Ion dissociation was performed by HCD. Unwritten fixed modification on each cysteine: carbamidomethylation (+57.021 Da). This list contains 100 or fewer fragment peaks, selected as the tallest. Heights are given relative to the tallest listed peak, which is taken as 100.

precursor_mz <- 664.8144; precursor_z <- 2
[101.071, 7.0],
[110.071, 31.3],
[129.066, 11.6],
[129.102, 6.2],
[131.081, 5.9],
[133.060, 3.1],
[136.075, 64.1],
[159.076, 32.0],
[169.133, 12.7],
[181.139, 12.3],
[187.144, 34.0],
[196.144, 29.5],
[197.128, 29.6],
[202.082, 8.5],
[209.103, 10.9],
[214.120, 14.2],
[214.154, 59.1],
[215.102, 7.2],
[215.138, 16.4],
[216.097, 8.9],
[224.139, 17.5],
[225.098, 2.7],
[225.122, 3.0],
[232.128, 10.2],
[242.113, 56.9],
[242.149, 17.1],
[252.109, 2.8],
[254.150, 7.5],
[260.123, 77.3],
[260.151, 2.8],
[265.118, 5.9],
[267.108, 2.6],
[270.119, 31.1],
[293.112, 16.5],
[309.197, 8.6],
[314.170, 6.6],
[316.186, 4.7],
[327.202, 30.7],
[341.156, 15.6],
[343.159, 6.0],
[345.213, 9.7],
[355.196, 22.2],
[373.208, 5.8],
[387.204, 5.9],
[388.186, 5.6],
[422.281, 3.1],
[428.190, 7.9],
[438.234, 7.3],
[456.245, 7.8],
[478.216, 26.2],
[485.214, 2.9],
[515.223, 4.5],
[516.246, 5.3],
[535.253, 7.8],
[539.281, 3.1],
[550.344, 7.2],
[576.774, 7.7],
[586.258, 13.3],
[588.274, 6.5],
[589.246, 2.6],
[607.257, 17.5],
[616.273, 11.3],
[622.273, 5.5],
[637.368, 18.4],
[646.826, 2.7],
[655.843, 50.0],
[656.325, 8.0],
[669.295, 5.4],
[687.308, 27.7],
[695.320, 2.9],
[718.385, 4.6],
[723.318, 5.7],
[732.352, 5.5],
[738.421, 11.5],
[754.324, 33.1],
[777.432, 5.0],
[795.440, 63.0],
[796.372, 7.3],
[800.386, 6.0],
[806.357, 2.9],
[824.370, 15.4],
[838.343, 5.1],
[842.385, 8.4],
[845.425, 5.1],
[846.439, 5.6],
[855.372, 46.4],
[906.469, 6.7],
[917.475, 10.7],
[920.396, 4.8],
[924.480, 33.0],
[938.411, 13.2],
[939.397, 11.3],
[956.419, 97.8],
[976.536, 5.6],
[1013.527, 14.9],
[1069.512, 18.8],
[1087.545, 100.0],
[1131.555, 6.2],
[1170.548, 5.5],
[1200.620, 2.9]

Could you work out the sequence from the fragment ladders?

A neutral mass of 1327.614 Da follows from the precursor at m/z 664.8144 with charge 2+.

y ladder, starting at 19.018 for water plus a proton, read from the C-terminus:
y1 133.060: +114.042 = N
y2 270.119: +137.059 = H
y3 341.156: +71.037 = A
y4 478.216: +137.060 = H
y5 607.257: +129.041 = E
y6 754.324: +147.067 = F
y7 855.372: +101.048 = T
y8 956.419: +101.047 = T
y9 1069.512: +113.093 = L/I
y10 1170.548: +101.036 = T
From the last y ion up to MH+: 158.07 = a gap (could be A + S, or G + T, in either order)

With a proton (1.007) as the starting point, the b ladder from the N-terminus reads:
b2 159.076: +158.069 = a gap (could be A + S, or G + T, in either order)
b3 260.123: +101.047 = T
b4 373.208: +113.085 = L/I

Reading, N- to C-terminus: <158.069>TLTTFEHAHN (unresolved stretches are given as masses). Leu and Ile weigh the same, so both are written L.

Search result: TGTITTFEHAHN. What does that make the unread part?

158.069 Da is TG, whose residues add up to 158.069.
The whole peptide comes to 1327.616 Da, against 1327.614 measured.

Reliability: near certain
Annotation: immonium H at 110.071; a2 at 131.081; y1 at 133.060; b2 at 159.076; a3 at 232.128; b3-H2O at 242.113; y2-H2O at 252.109; b3 at 260.123; y2 at 270.119; internal TIT at 316.186; y3 at 341.156; a4 at 345.213; b4-H2O at 355.196; b4 at 373.208; y7^2+ at 428.190; b5-H2O at 456.245; y4 at 478.216; internal FEHA at 485.214; internal TFEH at 515.223; y9^2+ at 535.253; y10-H2O^2+ at 576.774; y5-H2O at 589.246; y5 at 607.257; y6 at 754.324; y7-NH3 at 838.343; y7 at 855.372; y8-H2O at 938.411; y8-NH3 at 939.397; y8 at 956.419; y9 at 1069.512; y10 at 1170.548